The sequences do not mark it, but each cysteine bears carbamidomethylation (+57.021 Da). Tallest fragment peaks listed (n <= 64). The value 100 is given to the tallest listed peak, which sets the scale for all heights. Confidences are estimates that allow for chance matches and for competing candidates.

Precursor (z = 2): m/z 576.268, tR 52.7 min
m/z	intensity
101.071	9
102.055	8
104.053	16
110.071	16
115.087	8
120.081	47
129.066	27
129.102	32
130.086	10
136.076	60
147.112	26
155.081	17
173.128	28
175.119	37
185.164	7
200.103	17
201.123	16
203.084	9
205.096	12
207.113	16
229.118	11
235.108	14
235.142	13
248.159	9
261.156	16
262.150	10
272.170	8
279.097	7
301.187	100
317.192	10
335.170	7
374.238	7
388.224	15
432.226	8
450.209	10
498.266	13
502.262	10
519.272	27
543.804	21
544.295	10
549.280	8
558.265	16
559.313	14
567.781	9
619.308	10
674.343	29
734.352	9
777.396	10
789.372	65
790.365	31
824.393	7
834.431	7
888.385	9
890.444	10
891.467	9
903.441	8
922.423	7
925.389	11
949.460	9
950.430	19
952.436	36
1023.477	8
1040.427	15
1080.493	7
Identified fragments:
| m/z | ion |
|---|---|
| 101.071 | a2 |
| 102.055 | Imm-E |
| 129.066 | b2 |
| 136.076 | Imm-Y |
| 175.119 | y1 |
| 200.103 | b3 |
| 317.192 | y3 |
| 559.313 | y5 |
| 674.343 | y6 |
| 789.372 | y7 |
| 952.436 | y8 |
| 1023.477 | y9 |
| 1080.493 | y10 |
Candidate sequences: {"AGAYDDELAAR": 0.99}
Modifications: none
Elemental formula: C48H74N14O19
Calculated mass: 1150.5255 Da
Observed mass: 1150.521 Da
Residues whose order the peaks leave open: E7-L8

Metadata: Proteins were subjected to digestion with trypsin. MS/MS on Orbitrap Exploris 480, fragmentation by HCD.